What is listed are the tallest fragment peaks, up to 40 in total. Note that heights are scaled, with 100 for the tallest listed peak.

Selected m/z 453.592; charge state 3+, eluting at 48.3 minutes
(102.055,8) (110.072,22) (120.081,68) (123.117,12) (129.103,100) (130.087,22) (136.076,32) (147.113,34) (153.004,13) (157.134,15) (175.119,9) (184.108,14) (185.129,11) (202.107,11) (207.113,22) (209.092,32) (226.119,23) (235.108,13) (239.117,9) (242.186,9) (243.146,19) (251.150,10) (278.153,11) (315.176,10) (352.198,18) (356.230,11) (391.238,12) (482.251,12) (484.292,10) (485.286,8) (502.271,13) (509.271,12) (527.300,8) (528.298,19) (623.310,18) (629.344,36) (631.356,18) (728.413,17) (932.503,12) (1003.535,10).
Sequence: NKIAGFVTHLMK
Probability: 99%
Mods: none; Backbone bonds with an ion: 10 of 11; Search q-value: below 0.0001; Protein's organism: Ectocarpus siliculosus; Order not fixed by the main ion series: N1-K2
Identified fragments:
  147.11 y(1)+ +K
  278.15 y(2)+ +M
  391.24 y(3)+ +L
  528.30 y(4)+ +H
  629.34 y(5)+ +T
  315.18 y(5)++
  728.41 y(6)+ +V
  932.50 y(8)+ +GF
  1003.54 y(9)+ +A
  502.27 y(9)++
  243.15 b(2)+ +NK
  356.23 b(3)+ +I
  484.29 b(5)+ +AG
  631.36 b(6)+ +F
  129.10 y(1)-H2O+
  130.09 y(1)-NH3+
  226.12 b(2)-NH3+
  157.13 internal IA-CO
  185.13 internal IA
  242.19 internal KI
  251.15 internal HL
  352.20 internal THL
  110.07 H immonium
  120.08 F immonium

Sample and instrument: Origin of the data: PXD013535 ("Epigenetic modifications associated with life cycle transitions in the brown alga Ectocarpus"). Species sampled: Ectocarpus siliculosus. Experimental condition: strain: Ec32; material: histones from isolated nuclei; extract: acid-extracted histones, SDS-PAGE gel band, protease digest. Digestion protease: trypsin. Spectra from Q Exactive HF-X, fragmentation method HCD.